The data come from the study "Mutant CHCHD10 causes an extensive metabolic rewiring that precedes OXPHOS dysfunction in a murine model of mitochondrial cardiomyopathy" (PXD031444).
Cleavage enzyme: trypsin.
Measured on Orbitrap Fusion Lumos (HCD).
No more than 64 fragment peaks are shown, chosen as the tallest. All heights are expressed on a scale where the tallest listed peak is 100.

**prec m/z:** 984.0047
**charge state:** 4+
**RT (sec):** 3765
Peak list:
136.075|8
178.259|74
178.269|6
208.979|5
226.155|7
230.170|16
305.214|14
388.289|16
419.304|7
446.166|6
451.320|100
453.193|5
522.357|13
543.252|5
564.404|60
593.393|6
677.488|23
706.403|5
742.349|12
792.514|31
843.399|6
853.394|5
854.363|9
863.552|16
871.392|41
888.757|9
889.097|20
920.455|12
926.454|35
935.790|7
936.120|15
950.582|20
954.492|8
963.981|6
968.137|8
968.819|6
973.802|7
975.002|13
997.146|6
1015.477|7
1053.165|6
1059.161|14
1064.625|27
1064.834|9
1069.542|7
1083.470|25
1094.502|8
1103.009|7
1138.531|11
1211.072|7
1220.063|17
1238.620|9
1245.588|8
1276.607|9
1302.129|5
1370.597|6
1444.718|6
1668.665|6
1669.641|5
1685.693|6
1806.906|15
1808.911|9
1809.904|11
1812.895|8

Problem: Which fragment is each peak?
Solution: 136.08 -> imm(Y); 305.21 -> cleaved tag; 451.32 -> y1; 543.25 -> b4; 564.40 -> y2; 677.49 -> y3; 706.40 -> internal-ADK(+304.21)S; 742.35 -> b6; 792.51 -> y4; 843.40 -> a7; 854.36 -> b7-NH3; 863.55 -> y5; 871.39 -> b7; 950.58 -> y6; 1064.63 -> y7; 1083.47 -> b9; 1094.50 -> b17-NH3++; 1103.01 -> b17++; 1138.53 -> b18++; 1211.07 -> b19-H2O++; 1220.06 -> b19++; 1276.61 -> b20++; 1668.67 -> b15-NH3; 1685.69 -> b15

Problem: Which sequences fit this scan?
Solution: QREEQAEPDGTEEADK(+304.21)SAYLM(+15.99)GLNSADLLK(+304.21)
Certainty: 90%

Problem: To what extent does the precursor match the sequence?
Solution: The deviation from the calculated m/z of 983.9974 is +7.4 ppm.